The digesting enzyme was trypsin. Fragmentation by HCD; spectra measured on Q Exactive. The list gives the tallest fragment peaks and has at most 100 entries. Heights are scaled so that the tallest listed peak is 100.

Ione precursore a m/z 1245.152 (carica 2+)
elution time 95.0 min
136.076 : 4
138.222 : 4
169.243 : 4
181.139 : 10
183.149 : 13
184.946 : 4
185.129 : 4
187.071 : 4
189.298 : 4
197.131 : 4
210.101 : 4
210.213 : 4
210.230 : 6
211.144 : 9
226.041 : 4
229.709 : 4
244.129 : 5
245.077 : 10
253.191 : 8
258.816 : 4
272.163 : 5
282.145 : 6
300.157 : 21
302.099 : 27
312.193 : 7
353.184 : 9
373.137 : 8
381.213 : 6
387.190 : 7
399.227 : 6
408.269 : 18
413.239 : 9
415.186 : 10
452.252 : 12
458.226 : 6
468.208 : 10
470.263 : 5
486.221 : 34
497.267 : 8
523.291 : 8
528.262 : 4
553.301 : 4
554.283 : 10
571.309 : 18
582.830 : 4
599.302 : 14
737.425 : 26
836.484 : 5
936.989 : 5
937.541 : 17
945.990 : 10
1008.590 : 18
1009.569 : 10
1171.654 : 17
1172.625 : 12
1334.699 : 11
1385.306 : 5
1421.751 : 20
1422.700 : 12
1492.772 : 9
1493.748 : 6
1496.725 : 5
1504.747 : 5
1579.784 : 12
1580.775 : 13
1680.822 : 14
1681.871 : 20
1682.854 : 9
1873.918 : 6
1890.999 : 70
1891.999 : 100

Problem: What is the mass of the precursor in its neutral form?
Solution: M = (m/z − 1.00728) × 2 = 2488.289 Da.

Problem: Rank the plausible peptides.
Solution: ALDEGIPITSASYYATVTLDQVR[Label:13C(6)] (99%)

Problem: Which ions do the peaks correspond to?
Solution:
- 1892.00: y_17 13C
- 1891.00: y_17
- 486.22: b_5
- 302.10: int DEG
- 737.43: y_6
- 300.16: b_3
- 1421.75: y_12
- 571.31: a_6
- 408.27: y_3
- 1008.59: y_9
- 1171.65: y_10
- 937.54: y_8
- 1680.82: y_15
- 599.30: b_6
- 1580.78: y_14 13C
- 183.15: int IP-CO
- 1579.78: y_14
- 1334.70: y_11
- 181.14: y_1
- 945.99: y_17++
- 468.21: b_5-H2O
- 245.08: int DE
- 1492.77: y_13
- 211.14: int IP
- 523.29: y_4
- 312.19: int PIT
- 399.23: int PITS
- 458.23: a_5
- 282.15: b_3-H2O
- 272.16: a_3
- 470.26: int PITSA
- 936.99: y_17-H2O++
- 836.48: y_7
- 136.08: Imm-Y
- 185.13: b_2
- 187.07: int EG

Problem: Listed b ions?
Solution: b2, b3, b5 and b6.